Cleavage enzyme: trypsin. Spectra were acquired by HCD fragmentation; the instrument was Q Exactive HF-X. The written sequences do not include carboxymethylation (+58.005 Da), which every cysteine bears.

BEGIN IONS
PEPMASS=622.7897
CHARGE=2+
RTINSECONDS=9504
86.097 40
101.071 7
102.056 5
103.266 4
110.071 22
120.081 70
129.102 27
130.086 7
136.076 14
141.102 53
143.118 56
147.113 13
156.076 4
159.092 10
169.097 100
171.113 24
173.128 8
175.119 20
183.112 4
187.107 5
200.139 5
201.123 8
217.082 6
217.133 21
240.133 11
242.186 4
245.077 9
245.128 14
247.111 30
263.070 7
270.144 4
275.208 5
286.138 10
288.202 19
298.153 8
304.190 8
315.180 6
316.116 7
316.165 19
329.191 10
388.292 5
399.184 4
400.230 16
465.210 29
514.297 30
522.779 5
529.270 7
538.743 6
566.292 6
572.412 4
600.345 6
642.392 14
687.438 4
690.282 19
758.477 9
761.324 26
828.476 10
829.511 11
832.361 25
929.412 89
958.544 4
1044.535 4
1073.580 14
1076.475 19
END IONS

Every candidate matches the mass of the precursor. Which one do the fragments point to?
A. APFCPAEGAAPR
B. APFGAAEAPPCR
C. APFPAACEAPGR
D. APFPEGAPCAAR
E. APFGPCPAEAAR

C fits best.

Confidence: firm, 99%
Ion assignments: Imm-E = 102.056, Imm-F = 120.081, a2 = 141.102, b2 = 169.097, y1 = 175.119, int(PF-CO) = 217.133, int(PAA) = 240.133, int(PF) = 245.128, b3-H2O = 298.153, b3 = 316.165, y3 = 329.191, y4 = 400.230, y9++ = 465.210, y5 = 529.270, y10++ = 538.743, y6 = 690.282, y7 = 761.324, y8 = 832.361, y9 = 929.412, y10 = 1076.475